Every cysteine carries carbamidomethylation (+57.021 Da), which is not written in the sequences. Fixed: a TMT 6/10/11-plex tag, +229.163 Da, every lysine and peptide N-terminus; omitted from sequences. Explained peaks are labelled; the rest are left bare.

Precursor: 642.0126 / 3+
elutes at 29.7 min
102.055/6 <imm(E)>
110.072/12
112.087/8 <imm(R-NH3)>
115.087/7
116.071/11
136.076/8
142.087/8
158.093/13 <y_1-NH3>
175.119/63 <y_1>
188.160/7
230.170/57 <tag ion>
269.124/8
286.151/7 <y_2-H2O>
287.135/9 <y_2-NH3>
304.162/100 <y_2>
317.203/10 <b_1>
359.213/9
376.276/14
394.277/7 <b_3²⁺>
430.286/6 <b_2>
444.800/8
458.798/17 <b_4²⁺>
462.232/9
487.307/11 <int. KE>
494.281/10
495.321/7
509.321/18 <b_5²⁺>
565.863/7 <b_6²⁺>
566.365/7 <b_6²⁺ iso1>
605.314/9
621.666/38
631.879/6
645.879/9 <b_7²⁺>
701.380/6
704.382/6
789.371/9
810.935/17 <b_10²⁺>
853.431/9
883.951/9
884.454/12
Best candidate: SIKETICSQDER, probability 0.99
Modifications: only the fixed ones | Formula: C74[13C]8H140N20[15N]2O28S | Theoretical neutral mass: 1923.0137 Da | Matched intensity: 63% | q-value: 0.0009 | Organism: Mus musculus | Observed mass: 1923.016 Da

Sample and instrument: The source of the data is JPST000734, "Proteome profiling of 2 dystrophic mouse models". Organism(s): Mus musculus. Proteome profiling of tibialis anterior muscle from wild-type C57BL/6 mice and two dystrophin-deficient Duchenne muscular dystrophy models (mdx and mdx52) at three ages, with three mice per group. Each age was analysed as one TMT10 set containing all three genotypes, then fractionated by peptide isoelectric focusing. Conditions of this sample: strain: C57BL/6 background; material: tibialis anterior muscle; health: mixed: healthy and Duchenne muscular dystrophy models; time: 16 weeks of age; multiplexed genotypes: wild type, mdx, mdx52 (3 mice each); fraction: IEF fraction 65. Digestion was done with trypsin. Spectra were recorded on Q Exactive using HCD fragmentation.